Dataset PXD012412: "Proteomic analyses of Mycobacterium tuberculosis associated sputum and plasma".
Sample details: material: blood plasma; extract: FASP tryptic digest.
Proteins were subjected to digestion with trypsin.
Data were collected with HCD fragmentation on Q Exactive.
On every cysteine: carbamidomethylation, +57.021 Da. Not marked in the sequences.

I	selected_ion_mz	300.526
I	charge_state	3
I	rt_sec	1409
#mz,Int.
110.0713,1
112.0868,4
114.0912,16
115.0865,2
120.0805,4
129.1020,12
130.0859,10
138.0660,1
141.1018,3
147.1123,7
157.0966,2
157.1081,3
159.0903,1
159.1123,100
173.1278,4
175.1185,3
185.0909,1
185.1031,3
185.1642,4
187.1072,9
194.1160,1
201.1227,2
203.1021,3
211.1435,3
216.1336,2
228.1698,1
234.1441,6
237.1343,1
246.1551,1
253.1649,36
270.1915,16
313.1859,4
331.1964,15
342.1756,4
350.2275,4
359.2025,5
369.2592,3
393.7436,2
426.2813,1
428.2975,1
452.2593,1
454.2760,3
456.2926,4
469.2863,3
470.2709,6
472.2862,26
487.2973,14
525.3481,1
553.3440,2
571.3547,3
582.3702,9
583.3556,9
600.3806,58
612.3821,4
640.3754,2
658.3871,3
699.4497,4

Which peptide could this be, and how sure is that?
ISVIRPSK (prob. 0.99)

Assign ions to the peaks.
{"immonium R-NH3": 112.0868, "y1-H2O": 129.1020, "y1-NH3": 130.0859, "y1": 147.1123, "y3-H2O++": 157.0966, "a2": 173.1278, "b2": 201.1227, "y2-H2O": 216.1336, "y2": 234.1441, "y3-H2O": 313.1859, "y3": 331.1964, "y6++": 350.2275, "internal-VIR": 369.2592, "y7++": 393.7436, "internal-IRPS": 454.2760, "internal-SVIR": 456.2926, "y4-H2O": 469.2863, "y4-NH3": 470.2709, "y4": 487.2973, "y5-H2O": 582.3702, "y5-NH3": 583.3556, "y5": 600.3806, "y6": 699.4497}

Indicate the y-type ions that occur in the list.
y1, y2, y3, y4, y5, y6 and y7.

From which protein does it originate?
Complement factor B (CFB, P00751, Homo sapiens), residues 499 to 506.

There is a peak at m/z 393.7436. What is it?
mz=393.7436; ion=y7++; description=the last 7 residues (SVIRPSK), charge 2+

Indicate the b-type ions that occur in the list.
b2.